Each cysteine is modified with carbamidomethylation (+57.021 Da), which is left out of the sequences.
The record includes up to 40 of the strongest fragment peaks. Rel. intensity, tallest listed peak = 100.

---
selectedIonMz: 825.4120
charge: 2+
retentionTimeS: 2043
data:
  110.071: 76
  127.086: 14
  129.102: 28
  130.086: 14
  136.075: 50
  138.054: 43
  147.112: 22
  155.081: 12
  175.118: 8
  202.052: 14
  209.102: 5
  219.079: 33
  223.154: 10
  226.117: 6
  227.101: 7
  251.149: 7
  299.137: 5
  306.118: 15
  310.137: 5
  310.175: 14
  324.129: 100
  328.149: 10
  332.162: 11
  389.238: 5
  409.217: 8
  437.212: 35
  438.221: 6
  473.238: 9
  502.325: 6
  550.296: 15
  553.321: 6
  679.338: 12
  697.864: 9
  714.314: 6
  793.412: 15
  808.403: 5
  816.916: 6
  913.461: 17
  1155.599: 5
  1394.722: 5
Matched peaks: 147.11 = y1 +K | 310.18 = y2 +Y | 473.24 = y3 +Y | 913.46 = y7 | 1155.60 = y9 +NK | 219.08 = b2 +AM[Oxidation] | 332.16 = b3 +I | 129.10 = y1-H2O | 130.09 = y1-NH3 | 155.08 = b2-CH4SO | 793.41 = prec-CH4SO^2 | 310.14 = internal PET-H2O | 328.15 = internal PET | 136.08 = imm. Y
Peptide: AM[Oxidation]IYNKPETIYYK, 99%
Modified residues: oxidation on M2; Monoisotopic mass: 1648.8171 Da; Error: -4.6 ppm; Explained intensity: 36%; Bonds covered: 7 of 12; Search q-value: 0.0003; Species: Homo sapiens

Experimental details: The specimen is from Homo sapiens. Experimental condition: strain: Expi293F; material: purified recombinant PBAF complex bound to acetylated nucleosome; treatment: DSS cross-linking with ADP-BeF3. Digestion enzyme: trypsin. Note that the data were acquired on Q Exactive with HCD fragmentation.